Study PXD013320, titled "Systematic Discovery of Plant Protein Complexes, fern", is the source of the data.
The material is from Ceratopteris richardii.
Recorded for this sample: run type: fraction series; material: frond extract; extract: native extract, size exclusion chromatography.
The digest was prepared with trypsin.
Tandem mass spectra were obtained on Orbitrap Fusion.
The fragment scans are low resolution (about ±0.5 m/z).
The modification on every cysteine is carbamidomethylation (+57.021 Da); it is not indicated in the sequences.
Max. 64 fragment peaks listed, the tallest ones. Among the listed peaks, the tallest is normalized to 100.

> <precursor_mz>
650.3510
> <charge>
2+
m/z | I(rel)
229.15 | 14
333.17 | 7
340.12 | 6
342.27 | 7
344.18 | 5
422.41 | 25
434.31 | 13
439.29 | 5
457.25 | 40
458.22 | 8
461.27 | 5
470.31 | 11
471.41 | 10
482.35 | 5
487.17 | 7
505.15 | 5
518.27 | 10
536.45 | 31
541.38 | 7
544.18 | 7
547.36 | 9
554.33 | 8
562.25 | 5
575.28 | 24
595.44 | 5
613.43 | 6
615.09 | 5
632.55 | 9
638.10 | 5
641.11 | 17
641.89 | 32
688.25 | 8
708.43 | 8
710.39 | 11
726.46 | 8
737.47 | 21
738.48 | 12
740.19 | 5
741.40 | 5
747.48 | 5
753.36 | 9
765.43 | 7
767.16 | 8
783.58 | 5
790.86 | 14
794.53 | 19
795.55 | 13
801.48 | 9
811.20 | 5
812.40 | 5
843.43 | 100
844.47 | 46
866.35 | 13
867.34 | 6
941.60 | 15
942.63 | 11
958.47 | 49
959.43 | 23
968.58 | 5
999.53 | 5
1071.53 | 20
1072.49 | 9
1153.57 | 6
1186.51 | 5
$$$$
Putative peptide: LDIDPAQITWK, 99%
Molecular formula: C60H94N14O18 | Precursor mass error: +0.3 ppm | Share of listed intensity explained: 56% | Bonds covered: 9 of 10 | Protein: formate--tetrahydrofolate ligase (KP509_34G019000, A0A8T2QIR7) | Protein positions: 221-231 | Residues whose order the peaks leave open: A6-Q7
Explained peaks: {"843.43": "y7", "958.47": "y8", "844.47": "y7 isotope", "457.25": "b4", "536.45": "y9++", "422.41": "y7++", "959.43": "y8 isotope", "1071.53": "y9", "641.11": "precursor-H2O++", "229.15": "b2", "866.35": "b8", "434.31": "y3", "1072.49": "y9 isotope", "547.36": "y4", "753.36": "b7", "458.22": "b4 isotope", "554.33": "b5", "342.27": "b3", "333.17": "y2", "867.34": "b8 isotope", "1153.57": "b10", "439.29": "b4-H2O", "1186.51": "y10"}